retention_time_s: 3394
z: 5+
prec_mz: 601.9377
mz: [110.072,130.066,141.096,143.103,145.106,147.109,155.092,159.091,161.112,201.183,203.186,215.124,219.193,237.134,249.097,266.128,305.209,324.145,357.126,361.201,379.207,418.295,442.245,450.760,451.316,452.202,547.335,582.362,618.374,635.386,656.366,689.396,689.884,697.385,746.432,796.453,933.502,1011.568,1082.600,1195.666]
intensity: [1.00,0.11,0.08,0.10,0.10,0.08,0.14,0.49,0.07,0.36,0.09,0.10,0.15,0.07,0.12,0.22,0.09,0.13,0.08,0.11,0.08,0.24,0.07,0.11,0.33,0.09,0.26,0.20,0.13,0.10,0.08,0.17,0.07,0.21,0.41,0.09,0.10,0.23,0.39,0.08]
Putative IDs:
1. (itraq8)-LEAQHQALVTLWHQLHVDMK(itraq8) - 99%
Modifications: an iTRAQ 8-plex tag on the N-terminus and an iTRAQ 8-plex tag on K20 | Formula: C122[13C]14H217N37[15N]2O35S | Theoretical neutral mass: 3004.6530 Da | Matched intensity: 70% | Backbone bonds with an ion: 14 of 19 | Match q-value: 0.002 | Source protein: Plectin (PLEC, Q15149) | Protein positions: 1009-1028 | Neutral mass: 3004.652 Da | Order taken from the database: V9-W12, H13-L15
Fragment ions:
* 110.072 = immonium H
* 159.091 = immonium W
* 237.134 = internal-HV
* 305.209 = intact tag
* 324.145 = internal-WH
* 379.207 = internal-HQL
* 418.295 = b1
* 442.245 = b5++
* 451.316 = y1
* 452.202 = internal-WHQ
* 547.335 = b2
* 582.362 = y2
* 618.374 = b3
* 656.366 = y8++
* 689.396 = b10-H2O++
* 689.884 = b10-NH3++
* 697.385 = y3
* 746.432 = b4
* 796.453 = y4
* 933.502 = y5
* 1011.568 = b6
* 1082.600 = b7
* 1195.666 = b8

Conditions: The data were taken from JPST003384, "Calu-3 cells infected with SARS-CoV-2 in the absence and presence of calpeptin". Sample from Homo sapiens. Sample details: strain: Calu-3; material: cells. Digestion: trypsin. The instrument in this experiment was TripleTOF 5600.